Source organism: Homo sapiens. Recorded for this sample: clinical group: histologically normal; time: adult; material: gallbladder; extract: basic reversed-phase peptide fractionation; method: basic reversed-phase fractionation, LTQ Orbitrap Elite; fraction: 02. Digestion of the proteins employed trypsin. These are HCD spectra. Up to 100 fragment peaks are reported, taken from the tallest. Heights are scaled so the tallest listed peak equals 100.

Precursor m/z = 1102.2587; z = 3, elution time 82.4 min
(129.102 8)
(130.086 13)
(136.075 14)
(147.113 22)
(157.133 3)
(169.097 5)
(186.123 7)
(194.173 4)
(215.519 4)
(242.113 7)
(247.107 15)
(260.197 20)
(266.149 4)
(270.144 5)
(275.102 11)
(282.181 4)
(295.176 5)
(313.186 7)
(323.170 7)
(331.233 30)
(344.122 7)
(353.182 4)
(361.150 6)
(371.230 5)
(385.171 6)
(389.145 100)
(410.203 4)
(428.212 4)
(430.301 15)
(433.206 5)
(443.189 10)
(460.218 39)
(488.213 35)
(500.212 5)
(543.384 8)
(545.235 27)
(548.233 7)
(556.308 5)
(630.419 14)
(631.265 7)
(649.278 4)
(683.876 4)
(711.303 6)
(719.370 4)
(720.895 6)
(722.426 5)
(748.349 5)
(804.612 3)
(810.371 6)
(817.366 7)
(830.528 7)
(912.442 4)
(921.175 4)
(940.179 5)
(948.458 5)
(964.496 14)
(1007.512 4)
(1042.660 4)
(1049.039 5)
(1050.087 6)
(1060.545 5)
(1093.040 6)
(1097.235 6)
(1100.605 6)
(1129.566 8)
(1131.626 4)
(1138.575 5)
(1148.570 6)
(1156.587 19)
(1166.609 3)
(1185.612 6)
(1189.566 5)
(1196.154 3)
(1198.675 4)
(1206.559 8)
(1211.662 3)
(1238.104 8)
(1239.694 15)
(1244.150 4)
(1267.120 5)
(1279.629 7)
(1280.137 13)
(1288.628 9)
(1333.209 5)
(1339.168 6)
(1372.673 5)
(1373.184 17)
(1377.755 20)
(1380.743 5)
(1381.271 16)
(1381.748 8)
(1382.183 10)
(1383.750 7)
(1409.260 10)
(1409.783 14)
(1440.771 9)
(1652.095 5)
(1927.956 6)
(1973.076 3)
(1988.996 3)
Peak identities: 147.11 y1 +K, 260.20 y2 +I, 331.23 y3 +A, 430.30 y4 +V, 543.38 y5 +L, 630.42 y6 +S, 830.53 y8 +TV, 1377.76 y13, 1050.09 y19++, 1131.63 y20++ +Y, 1380.74 y25++, 1409.26 y26++ +G, 275.10 b2 +[-17.0265]-QY, 389.15 b3 +N, 488.21 b4 +V, 545.24 b5 +G, 1206.56 b11, 964.50 b17++, 1156.59 b21++, 1238.10 b22++ +Y, 1288.63 b23++ +T, 129.10 y1-H2O, 130.09 y1-NH3, 711.30 b7-H2O, 810.37 b8-H2O, 1189.57 b11-NH3, 1279.63 b23-H2O++, 1280.14 b23-NH3++, 1372.67 b25-H2O++, 1373.18 b25-NH3++, 247.11 a2, 361.15 a3, 460.22 a4, 169.10 internal-PA, 242.11 internal-GPS, 371.23 internal-SLVA, 385.17 internal-PASE, 548.23 internal-PASEY, 649.28 internal-PASEYT, 722.43 internal-PLRNLQ, 136.08 Y immonium
Top hit: [-17.0265]-QYNVGPSVSKYPLRNLQPASEYTVSLVAIK (99%)
Elemental formula: C151H238N38O45 | Intensity explained: 63% | Cleavages seen: 16 of 29 | Source protein: Fibronectin (FN1, P02751) | Protein positions: 1041-1070 | Residues whose order the peaks leave open: Q1-Y2, P6-K10, P12-Q17, P18-E21